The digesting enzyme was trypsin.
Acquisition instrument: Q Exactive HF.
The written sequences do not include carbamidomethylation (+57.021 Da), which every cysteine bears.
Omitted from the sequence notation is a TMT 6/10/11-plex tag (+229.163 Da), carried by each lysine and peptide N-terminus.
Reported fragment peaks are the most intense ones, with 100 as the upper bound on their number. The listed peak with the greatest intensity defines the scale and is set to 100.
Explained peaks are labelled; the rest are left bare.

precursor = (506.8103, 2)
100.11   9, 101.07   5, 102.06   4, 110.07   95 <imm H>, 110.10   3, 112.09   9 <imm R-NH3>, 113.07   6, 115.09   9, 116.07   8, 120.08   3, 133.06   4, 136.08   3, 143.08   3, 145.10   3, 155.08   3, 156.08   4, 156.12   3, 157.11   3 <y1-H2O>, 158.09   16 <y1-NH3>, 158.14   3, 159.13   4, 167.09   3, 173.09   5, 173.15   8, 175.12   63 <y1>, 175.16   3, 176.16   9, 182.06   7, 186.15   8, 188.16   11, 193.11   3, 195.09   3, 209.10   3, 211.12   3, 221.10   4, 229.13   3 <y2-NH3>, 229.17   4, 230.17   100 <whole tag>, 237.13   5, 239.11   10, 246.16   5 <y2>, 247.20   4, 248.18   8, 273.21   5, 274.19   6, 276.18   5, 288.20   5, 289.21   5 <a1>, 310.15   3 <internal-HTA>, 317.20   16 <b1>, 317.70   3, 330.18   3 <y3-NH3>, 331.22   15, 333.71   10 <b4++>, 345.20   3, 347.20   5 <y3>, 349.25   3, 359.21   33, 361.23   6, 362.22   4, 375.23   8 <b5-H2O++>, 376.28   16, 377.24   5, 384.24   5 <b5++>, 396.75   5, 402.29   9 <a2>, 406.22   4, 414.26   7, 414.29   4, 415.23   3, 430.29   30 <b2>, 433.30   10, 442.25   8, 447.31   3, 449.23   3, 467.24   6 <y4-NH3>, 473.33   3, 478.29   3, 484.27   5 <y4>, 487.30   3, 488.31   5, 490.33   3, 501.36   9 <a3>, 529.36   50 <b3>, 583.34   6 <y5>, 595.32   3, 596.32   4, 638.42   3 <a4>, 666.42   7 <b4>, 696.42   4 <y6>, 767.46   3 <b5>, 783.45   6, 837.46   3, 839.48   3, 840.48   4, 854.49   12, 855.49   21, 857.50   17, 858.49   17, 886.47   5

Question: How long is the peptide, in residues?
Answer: Peptide length = 7 residues.

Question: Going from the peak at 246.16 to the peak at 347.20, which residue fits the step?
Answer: The distance between the peaks is 101.04, which fits the residue mass of threonine (T), 101.05.

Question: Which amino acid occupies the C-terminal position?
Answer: R (arginine).

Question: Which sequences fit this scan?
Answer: {"SLVHTAR": "99%"}

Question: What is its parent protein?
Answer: Hormone-sensitive lipase (Lipe, P54310), residues 74 to 80.

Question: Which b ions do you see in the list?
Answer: b1, b2, b3, b4 and b5.

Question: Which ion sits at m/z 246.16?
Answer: The peak at m/z 246.16 comes from y2, that is, the last 2 residues (AR), charge 1+.

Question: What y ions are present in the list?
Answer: y1, y2, y3, y4, y5 and y6.